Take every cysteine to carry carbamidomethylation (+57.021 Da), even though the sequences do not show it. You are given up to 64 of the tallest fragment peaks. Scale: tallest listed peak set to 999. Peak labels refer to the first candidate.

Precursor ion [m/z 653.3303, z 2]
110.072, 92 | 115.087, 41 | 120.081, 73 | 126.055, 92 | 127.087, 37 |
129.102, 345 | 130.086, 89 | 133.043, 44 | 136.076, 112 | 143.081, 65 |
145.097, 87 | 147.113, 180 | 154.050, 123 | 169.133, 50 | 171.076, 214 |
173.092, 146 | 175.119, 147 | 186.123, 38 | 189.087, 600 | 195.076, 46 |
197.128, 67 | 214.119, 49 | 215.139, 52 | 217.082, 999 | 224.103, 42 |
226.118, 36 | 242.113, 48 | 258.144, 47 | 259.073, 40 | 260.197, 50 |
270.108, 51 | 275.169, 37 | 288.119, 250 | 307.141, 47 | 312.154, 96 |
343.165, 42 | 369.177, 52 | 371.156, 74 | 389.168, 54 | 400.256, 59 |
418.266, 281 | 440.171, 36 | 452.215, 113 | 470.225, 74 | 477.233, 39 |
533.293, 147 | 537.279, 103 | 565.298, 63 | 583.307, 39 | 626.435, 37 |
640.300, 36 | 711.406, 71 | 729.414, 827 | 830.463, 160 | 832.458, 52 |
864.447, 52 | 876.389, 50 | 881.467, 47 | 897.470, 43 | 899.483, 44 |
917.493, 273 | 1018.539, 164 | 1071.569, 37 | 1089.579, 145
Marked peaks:
mz,ion
147.113,y1
260.197,y2
418.266,y4
533.293,y5
729.414,y7
830.463,y8
917.493,y9
1018.539,y10
1089.579,y11
217.082,b2
288.119,b3
389.168,b4
129.102,y1-H2O
130.086,y1-NH3
400.256,y4-H2O
711.406,y7-H2O
899.483,y9-H2O
1071.569,y11-H2O
270.108,b3-H2O
371.156,b4-H2O
189.087,a2
145.097,internal AT-CO
169.133,internal PV-CO
173.092,internal AT
197.128,internal PV
215.139,internal TI
312.154,internal PVD
369.177,internal PVDG
470.225,internal PVDGT
583.307,internal PVDGTI
First choice: SEATSTPVDGTIK
Posterior probability: 99%
Formula: C54H92N14O23
Calculated mass: 1304.6460 Da
Intensity explained: 72%
Measured neutral mass: 1304.646 Da
Residues the ladder does not order: S1-E2, P7-V8, G10-T11

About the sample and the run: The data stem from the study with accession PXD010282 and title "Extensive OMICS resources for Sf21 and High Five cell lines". Organisms in this study: Spodoptera frugiperda and Trichoplusia ni. The sample: strain: Sf21; material: cells; extract: tryptic peptides, high pH reversed-phase prefractionated; method: MaxQuant Andromeda peak list, HCD FTMS. Proteins were cut into peptides with trypsin. The peak lists were processed by MaxQuant, which moves fragments of known charge to their 1+ m/z.